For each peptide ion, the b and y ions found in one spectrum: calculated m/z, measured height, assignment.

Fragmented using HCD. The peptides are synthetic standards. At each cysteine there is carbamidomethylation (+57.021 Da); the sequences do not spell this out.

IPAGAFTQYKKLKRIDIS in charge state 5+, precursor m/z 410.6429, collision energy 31
106.050|98%[y1+]  211.144|20%[b2+]  219.134|14%[y2+]  282.180|13%[y7+++]  282.181|13%[b3+]  339.203|100%[b4+]  366.224|3%[y6++]  410.240|82%[b5+]
422.766|2%[y7++]  464.617|3%[y11+++]  486.814|8%[y8++]  498.300|62%[y12+++]  547.323|20%[y13+++]  550.861|15%[y9++]  590.009|7%[y15+++]  603.346|11%[y5+]
613.688|3%[y16+++]  632.393|46%[y10++]  696.422|22%[y11++]  731.441|14%[y6+]  746.946|35%[y12++]  820.480|7%[y13++]  844.525|15%[y7+]  884.509|3%[y15++]
972.620|14%[y8+]  1100.715|3%[y9+]

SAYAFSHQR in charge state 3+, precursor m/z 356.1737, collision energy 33
159.076|25%[b2+]  175.119|58%[y1+]  220.622|22%[y3++]  264.138|22%[y4++]  303.178|31%[y2+]  337.672|22%[y5++]  373.191|11%[y6++]  440.236|35%[y3+]
527.268|100%[y4+]  674.337|79%[y5+]  745.374|57%[y6+]

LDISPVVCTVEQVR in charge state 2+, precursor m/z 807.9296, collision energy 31
175.119|11%[y1+]  229.118|20%[b2+]  274.187|4%[y2+]  342.202|10%[b3+]  402.246|6%[y3+]  429.234|13%[b4+]  526.287|3%[b5+]  531.289|10%[y4+]
593.816|29%[y10++]  625.356|4%[b6+]  630.357|13%[y5+]  637.332|5%[y11++]  724.424|2%[b7+]  731.405|39%[y6+]  891.435|73%[y7+]  990.504|54%[y8+]
1089.572|15%[y9+]  1186.625|100%[y10+]  1273.657|32%[y11+]  1386.741|3%[y12+]  1501.768|2%[y13+]

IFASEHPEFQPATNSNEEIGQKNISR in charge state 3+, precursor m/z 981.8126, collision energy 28
175.119|14%[y1+]  261.160|29%[b2+]  262.151|25%[y2+]  332.197|11%[b3+]  375.235|11%[y3+]  401.730|11%[y7++]  419.229|5%[b4+]  458.272|18%[y8++]
489.278|38%[y4+]  522.793|15%[y9++]  548.271|11%[b5+]  587.315|9%[y10++]  593.780|12%[b10++]  617.373|27%[y5+]  642.306|9%[b11++]  644.336|8%[y11++]
677.825|4%[b12++]  685.330|80%[b6+]  687.852|18%[y12++]  728.349|6%[b13++]  744.874|15%[y13++]  782.383|5%[b7+]  795.398|22%[y14++]  802.453|99%[y7+]
828.886|6%[b15++]  879.442|60%[y16++]  885.908|4%[b16++]  911.426|8%[b8+]  915.537|48%[y8+]  943.472|6%[y17++]  950.429|6%[b17++]  1014.950|7%[b18++]
1017.006|10%[y18++]  1044.580|36%[y9+]  1058.494|21%[b9+]  1071.492|3%[b19++]  1081.527|5%[y19++]  1130.054|100%[y20++]  1173.622|23%[y10+]  1186.553|88%[b10+]
1198.583|19%[y21++]  1285.101|3%[b23++]  1287.665|16%[y11+]  1306.620|6%[y23++]  1342.139|11%[y24++]  1354.643|20%[b12+]  1374.697|20%[y12+]  1455.690|6%[b13+]
1488.740|17%[y13+]  1569.733|6%[b14+]  1589.788|13%[y14+]  1656.765|3%[b15+]  1660.825|3%[y15+]  1757.878|13%[y16+]  1770.808|4%[b16+]

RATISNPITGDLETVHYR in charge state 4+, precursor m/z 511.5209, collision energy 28
175.119|5%[y1+]  238.124|1%[y3++]  265.158|1%[b5++]  322.180|1%[b6++]  329.193|8%[b3+]  338.182|12%[y2+]  370.706|8%[b7++]  397.532|1%[y10+++]
402.704|3%[y6++]  442.277|12%[b4+]  459.246|13%[y7++]  467.577|16%[y12+++]  475.241|17%[y3+]  477.772|3%[b9++]  516.759|6%[y8++]  529.309|11%[b5+]
545.270|20%[y9++]  569.300|1%[b16+++]  574.310|10%[y4+]  595.794|63%[y10++]  605.979|1%[y16+++]  643.352|100%[b6+]  652.336|9%[y11++]  675.357|24%[y5+]
700.862|11%[y12++]  804.400|20%[y6+]  917.484|6%[y7+]  1032.511|3%[y8+]  1089.532|4%[y9+]  1190.580|5%[y10+]